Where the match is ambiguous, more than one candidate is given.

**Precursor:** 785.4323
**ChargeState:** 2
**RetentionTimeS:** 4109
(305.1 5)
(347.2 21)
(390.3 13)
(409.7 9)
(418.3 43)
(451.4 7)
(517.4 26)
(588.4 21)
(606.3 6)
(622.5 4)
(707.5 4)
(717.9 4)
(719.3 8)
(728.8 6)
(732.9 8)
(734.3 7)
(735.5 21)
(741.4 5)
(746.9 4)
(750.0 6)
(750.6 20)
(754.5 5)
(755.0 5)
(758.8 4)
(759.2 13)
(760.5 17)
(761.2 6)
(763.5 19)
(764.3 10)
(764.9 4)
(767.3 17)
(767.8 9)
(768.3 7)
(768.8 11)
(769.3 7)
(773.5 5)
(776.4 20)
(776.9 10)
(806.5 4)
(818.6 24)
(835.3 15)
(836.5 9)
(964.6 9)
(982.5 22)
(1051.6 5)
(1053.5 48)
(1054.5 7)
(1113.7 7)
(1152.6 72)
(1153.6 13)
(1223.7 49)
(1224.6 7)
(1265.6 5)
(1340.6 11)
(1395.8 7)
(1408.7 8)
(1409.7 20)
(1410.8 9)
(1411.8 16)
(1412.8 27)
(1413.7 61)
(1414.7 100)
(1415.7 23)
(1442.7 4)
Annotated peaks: 1152.6 y11, 1223.7 b9, 1053.5 y10, 418.3 b1, 517.4 b2, 818.6 b5-H2O, 982.5 y9, 347.2 y3, 735.5 b4, 588.4 b3, 776.4 precursor-H2O 2+, 835.3 y8, 1153.6 y11 iso1, 390.3 a1, 964.6 b6, 836.5 b5, 1054.5 y10 iso1, 734.3 y7, 1224.6 b9 iso1, 1395.8 b11, 606.3 y6, 1051.6 b7, 707.5 a4
Proposed peptide: [+304.2071]-LVAFTQSGDTAR [99%]
Elemental formula: C62[13C]7H113N17[15N]2O22; Monoisotopic mass: 1568.8483 Da; Mass error: +1.1 ppm; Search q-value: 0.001; Protein's organism: Streptomyces formicae; Cleavage: one end was not made by the enzyme; Order not fixed by the main ion series: G8-D9, T10-A11

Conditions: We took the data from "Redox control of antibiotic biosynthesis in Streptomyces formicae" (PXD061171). The specimen is from Streptomyces formicae. Conditions of this sample: material: whole-cell biomass; medium: SFM agar; time: 5 days growth. The peptides result from digestion with trypsin. The fragmentation method was CID, and the measurements were made on Orbitrap Eclipse. Fragments were measured at unit resolution, so match them within 0.5 m/z.